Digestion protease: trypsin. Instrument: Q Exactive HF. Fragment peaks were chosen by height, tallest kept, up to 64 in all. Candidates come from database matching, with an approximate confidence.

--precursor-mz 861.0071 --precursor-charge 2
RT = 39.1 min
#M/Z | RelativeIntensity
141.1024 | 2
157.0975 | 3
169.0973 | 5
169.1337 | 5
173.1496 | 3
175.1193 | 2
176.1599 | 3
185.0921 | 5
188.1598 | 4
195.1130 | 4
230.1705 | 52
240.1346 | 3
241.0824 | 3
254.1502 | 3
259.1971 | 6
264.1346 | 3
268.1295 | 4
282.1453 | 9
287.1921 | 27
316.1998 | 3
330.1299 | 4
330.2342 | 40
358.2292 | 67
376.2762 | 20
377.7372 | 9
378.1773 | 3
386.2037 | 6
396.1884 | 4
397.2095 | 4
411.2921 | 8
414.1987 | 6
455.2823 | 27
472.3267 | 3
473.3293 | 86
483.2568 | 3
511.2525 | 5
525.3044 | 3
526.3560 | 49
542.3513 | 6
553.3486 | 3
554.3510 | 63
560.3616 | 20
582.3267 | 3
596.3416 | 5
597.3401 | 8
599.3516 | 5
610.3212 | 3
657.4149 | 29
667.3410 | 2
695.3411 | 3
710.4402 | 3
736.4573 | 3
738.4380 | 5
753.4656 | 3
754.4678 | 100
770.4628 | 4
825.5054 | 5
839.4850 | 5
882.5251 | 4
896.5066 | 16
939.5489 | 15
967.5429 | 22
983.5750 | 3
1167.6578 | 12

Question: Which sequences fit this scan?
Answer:
1) (+229.16)-GAPVPSTGAPPSPK(+229.16) | secure

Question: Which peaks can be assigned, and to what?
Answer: 141.1024 AP-CO internal | 157.0975 PS-CO internal | 169.0973 AP internal | 185.0921 PS internal | 195.1130 PP internal | 230.1705 tag ion | 259.1971 a1 | 264.1346 PPS-H2O internal | 282.1453 PPS internal | 287.1921 b1 | 330.2342 a2 | 358.2292 b2 | 376.2762 y1 | 414.1987 PSTGA internal | 455.2823 b3 | 473.3293 y2 | 511.2525 PSTGAP internal | 526.3560 a4 | 542.3513 y3-H2O | 554.3510 b4 | 560.3616 y3 | 657.4149 y4 | 710.4402 a6 | 736.4573 y5-H2O | 738.4380 b6 | 754.4678 y5 | 825.5054 y6 | 839.4850 b7 | 882.5251 y7 | 896.5066 b8 | 939.5489 a9 | 967.5429 b9 | 983.5750 y8 | 1167.6578 y10

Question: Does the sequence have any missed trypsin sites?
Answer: Count: 0.

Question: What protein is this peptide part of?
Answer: Nascent polypeptide-associated complex subunit alpha, muscle-specific form (Naca, P70670), residues 754 to 767.

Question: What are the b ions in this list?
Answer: b1, b2, b3, b4, b6, b7, b8 and b9.

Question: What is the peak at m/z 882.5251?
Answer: The signal at m/z 882.5251 is annotated y7: the last 7 residues (GAPPSPK), charge 1+.